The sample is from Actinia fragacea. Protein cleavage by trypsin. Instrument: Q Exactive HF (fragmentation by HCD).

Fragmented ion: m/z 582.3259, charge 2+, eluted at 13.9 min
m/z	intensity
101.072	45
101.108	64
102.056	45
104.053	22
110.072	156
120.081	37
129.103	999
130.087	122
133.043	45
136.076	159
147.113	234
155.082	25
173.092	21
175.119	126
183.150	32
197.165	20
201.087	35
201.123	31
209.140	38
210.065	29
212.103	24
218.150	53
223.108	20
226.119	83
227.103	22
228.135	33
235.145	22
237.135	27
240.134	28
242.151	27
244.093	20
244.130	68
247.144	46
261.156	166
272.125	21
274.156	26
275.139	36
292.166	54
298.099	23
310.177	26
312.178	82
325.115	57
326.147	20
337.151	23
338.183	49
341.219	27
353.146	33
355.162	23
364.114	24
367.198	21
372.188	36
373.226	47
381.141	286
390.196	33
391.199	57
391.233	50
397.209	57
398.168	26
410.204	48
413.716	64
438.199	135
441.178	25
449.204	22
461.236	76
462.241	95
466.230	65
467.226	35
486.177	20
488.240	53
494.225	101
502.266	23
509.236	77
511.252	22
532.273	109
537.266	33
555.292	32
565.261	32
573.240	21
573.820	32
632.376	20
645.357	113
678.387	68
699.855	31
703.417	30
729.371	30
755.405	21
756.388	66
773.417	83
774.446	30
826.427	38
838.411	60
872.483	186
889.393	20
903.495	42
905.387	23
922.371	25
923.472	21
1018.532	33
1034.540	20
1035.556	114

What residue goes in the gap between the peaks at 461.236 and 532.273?
The match is alanine (A): gap 71.037, residue mass 71.037.

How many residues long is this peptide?
Length: 10 residues.

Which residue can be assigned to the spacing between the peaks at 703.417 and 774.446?
It works out to 71.029, which fits alanine (A) (residue mass 71.037).

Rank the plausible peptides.
KYVQLAAENK
Assignment confidence: 99%

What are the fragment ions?
101.072 Imm-Q
101.108 a1
102.056 Imm-E
129.103 y1-H2O
130.087 y1-NH3
136.076 Imm-Y
147.113 y1
244.130 y2-NH3
261.156 y2
272.125 int(AAE)
274.156 b2-H2O
275.139 b2-NH3
292.166 b2
341.219 int(VQL)
372.188 y3-H2O
373.226 b3-H2O
390.196 y3
391.199 int(YVQ)
391.233 b3
461.236 y4
502.266 b4-NH3
532.273 y5
632.376 b5
645.357 y6
703.417 b6
755.405 y7-H2O
756.388 y7-NH3
773.417 y7
774.446 b7
872.483 y8
903.495 b8
1035.556 y9
Probable second peptide in the scan: TSHC(+57.02)PYTGLK [z=2] - b3 326.147, b4 486.177, y6 678.387, y7 838.411